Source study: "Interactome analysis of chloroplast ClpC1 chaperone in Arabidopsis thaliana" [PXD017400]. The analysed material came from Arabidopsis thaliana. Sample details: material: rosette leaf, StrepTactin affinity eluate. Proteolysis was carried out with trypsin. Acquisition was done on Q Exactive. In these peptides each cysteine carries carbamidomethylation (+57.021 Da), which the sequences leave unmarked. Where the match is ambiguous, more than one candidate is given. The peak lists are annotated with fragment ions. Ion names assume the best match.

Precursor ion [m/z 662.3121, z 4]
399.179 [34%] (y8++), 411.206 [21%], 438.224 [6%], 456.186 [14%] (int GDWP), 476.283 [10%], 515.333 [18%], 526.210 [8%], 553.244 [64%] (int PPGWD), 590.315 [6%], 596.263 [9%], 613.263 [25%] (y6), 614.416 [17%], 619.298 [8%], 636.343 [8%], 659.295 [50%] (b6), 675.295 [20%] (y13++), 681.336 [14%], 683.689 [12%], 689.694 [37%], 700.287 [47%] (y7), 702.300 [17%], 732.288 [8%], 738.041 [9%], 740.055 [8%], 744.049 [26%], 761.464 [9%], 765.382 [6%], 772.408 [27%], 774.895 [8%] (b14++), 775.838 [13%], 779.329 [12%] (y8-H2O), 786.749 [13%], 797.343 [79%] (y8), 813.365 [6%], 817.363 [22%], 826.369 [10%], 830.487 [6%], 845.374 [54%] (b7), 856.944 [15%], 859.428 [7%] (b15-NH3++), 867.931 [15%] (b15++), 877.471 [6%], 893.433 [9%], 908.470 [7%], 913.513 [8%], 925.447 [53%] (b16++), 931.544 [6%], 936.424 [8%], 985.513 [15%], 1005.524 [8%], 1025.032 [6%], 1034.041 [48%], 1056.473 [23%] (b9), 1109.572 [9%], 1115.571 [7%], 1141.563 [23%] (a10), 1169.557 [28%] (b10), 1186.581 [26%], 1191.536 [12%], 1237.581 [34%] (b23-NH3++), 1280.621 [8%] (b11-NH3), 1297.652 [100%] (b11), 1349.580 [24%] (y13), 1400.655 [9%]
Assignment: LGCRGDWPNIKPPGWDPSSDTGPH, probability 90%
Mods: only the fixed ones
Calculated monoisotopic mass: 2645.2081 Da
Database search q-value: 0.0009
Order not shown by the fragments: L1-D6, P8-N9, P12-G14, S19-H24